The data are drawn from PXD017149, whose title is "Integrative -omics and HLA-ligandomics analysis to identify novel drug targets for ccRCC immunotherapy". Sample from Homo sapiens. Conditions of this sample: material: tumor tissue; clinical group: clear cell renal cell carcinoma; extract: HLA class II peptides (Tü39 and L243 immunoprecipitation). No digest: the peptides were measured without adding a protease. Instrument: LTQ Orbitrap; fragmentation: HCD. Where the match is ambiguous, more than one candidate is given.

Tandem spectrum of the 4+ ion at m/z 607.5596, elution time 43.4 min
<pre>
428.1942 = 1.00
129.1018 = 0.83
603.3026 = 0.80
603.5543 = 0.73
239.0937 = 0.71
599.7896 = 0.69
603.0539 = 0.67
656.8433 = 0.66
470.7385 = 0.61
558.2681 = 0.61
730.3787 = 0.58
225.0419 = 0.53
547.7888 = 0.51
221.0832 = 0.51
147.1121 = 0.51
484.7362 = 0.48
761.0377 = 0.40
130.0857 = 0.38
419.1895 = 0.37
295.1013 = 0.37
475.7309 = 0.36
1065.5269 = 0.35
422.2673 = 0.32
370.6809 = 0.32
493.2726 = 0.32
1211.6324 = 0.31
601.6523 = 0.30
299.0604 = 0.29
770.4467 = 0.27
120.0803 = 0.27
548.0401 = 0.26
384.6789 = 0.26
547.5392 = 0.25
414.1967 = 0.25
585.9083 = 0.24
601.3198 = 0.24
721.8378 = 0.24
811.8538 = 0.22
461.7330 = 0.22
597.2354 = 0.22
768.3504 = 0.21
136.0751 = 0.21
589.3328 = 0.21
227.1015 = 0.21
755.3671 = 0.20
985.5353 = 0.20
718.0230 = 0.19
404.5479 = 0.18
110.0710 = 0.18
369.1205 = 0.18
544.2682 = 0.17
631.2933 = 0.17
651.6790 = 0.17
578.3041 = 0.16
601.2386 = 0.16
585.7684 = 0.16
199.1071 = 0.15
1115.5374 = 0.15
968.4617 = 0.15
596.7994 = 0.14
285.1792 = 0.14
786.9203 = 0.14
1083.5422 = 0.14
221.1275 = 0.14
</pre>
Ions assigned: y1 = 147.1121; y7 = 770.4467; y9 = 985.5353; y9++ = 493.2726; y11 = 1211.6324; y11+++ = 404.5479; y12++ = 656.8433; y13++ = 730.3787; y14++ = 786.9203; y17+++ = 651.6790; y19++++ = 547.5392; b5 = 631.2933; b6 = 768.3504; b6++ = 384.6789; b7++ = 428.1942; b8 = 968.4617; b8++ = 484.7362; b9 = 1115.5374; b9++ = 558.2681; b12++ = 721.8378; b19+++ = 718.0230; b20+++ = 761.0377; y1-H2O = 129.1018; y1-NH3 = 130.0857; b7-H2O++ = 419.1895; b8-H2O++ = 475.7309; b10-H2O++ = 599.7896; precursor-H2O++++ = 603.0539; precursor-NH3++++ = 603.3026; int. TP = 199.1071; int. EP = 227.1015; imm. H = 110.0710; imm. F = 120.0803; y19++++ M+1 = 547.7888; y19++++ M+2 = 548.0401; precursor-NH3++++ M+1 = 603.5543
Candidate: (-17.03)-QEPHRHSIFTPETNPRAGLEK
Posterior probability: 99%
Molecular formula: C106H163N33O33; Calculated monoisotopic mass: 2426.2091 Da; Precursor error: +0.1 ppm; Cleavages seen: 12 of 20; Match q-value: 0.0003; Protein match: Plasminogen (PLG, P00747); Protein's organism: Homo sapiens; Precursor neutral mass: 2426.209 Da